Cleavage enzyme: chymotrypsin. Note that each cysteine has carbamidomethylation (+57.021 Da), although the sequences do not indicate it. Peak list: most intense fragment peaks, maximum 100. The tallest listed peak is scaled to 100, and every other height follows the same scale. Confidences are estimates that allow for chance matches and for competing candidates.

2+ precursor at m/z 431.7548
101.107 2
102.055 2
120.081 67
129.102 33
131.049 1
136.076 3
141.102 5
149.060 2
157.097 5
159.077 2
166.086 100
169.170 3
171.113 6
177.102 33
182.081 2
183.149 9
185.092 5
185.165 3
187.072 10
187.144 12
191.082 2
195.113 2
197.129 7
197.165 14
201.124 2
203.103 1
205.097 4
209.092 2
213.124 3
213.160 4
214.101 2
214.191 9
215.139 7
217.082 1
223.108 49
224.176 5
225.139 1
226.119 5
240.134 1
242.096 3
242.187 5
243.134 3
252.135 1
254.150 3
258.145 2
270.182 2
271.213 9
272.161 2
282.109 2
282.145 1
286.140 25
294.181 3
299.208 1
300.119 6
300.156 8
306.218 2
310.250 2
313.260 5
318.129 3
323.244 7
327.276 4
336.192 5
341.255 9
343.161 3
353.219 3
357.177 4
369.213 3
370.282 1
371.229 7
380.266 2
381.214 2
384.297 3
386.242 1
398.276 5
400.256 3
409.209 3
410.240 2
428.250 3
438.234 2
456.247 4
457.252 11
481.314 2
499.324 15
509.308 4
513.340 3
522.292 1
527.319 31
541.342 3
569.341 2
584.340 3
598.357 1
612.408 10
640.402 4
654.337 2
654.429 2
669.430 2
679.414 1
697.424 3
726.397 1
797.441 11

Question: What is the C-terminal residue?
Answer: The residue is phenylalanine (F).

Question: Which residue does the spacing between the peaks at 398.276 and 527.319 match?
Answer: Spacing 129.043 -> glutamate (E), residue mass 129.043.

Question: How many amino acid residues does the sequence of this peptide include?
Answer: 8 amino acid residues.

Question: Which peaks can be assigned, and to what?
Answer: 166.086 = y(1) +F; 223.108 = y(2) +G; 336.192 = y(3) +I; 242.187 = b(2) +KI; 341.255 = b(3) +V; 398.276 = b(4) +G; 527.319 = b(5) +E; 640.402 = b(6) +I; 697.424 = b(7) +G; 205.097 = y(2)-H2O; 224.176 = b(2)-H2O; 323.244 = b(3)-H2O; 380.266 = b(4)-H2O; 509.308 = b(5)-H2O; 679.414 = b(7)-H2O; 101.107 = a(1); 214.191 = a(2); 313.260 = a(3); 370.282 = a(4); 499.324 = a(5); 612.408 = a(6); 669.430 = a(7); 129.102 = int(VG-CO); 157.097 = int(VG); 159.077 = int(GE-CO); 171.113 = int(IG); 185.165 = int(IV-CO); 187.072 = int(GE); 213.160 = int(IV); 215.139 = int(EI-CO); 243.134 = int(EI); 270.182 = int(IVG); 282.145 = int(GEI-H2O); 286.140 = int(VGE); 300.156 = int(GEI); 357.177 = int(GEIG); 102.055 = immonium E; 120.081 = immonium F

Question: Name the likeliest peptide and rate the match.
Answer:
1) KIVGEIGF - 0.99